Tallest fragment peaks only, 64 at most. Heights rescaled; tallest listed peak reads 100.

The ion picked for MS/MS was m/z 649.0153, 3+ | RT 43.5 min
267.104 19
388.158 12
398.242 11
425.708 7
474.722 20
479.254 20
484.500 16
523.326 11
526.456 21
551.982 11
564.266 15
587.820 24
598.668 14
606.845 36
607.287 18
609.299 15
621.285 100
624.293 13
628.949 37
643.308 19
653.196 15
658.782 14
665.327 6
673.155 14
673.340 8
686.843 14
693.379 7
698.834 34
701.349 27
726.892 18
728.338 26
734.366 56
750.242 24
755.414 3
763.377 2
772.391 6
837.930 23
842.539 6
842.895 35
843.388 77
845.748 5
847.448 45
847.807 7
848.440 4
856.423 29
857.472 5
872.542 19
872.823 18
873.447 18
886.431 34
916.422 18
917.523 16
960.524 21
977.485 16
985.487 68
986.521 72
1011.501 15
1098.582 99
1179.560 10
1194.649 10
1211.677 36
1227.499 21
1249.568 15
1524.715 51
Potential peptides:
1. RVSQTEANVLLIGESGSGK (confidence 0.90)
Modified residues: none
Chemical formula: C81H141N25O30
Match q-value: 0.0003
Residues whose order the peaks leave open: R1-E6, E14-K19
Peak assignments:
564.266  y6
621.285  y7
701.349  b6
734.366  y8
772.391  b7
847.448  y9
886.431  b8
960.524  y10
985.487  b9
1098.582  b10
1194.649  b11-NH3
1211.677  b11

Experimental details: Protease: trypsin. The measurements were made on timsTOF Pro.